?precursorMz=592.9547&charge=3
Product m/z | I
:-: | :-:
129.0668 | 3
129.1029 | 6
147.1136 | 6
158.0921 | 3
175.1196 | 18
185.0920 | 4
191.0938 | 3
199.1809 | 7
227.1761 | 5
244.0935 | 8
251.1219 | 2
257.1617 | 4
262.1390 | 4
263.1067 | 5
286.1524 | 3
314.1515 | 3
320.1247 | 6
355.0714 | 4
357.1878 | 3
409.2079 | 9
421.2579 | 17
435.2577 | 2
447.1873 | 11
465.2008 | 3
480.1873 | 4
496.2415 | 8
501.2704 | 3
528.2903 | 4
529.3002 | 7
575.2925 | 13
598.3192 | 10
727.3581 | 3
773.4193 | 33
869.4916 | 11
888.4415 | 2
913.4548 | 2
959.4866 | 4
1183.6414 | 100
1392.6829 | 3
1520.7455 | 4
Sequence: AGQQERPGPEEPPEQK (confidence 90%)
Precursor mass error: -0.9 ppm
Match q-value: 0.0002
Stretches of unproven order: A1-G2, E5-E10, P13-Q15
Identified fragments:
147.1136 y1
501.2704 y4
598.3192 y5
727.3581 y6
1392.6829 y12
1520.7455 y13
129.0668 b2
129.1029 y1-H2O
257.1617 y2-H2O

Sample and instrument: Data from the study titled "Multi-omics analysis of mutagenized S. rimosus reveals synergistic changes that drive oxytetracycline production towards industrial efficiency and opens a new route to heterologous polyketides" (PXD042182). The biological material was derived from Streptomyces rimosus subsp. rimosus. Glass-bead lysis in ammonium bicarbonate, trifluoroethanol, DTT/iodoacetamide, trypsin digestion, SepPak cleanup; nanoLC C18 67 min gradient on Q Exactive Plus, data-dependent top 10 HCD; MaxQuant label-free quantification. Recorded for this sample: material: cells. The protease used was trypsin. The software merged each recognised isotope cluster into one peak at charge 1.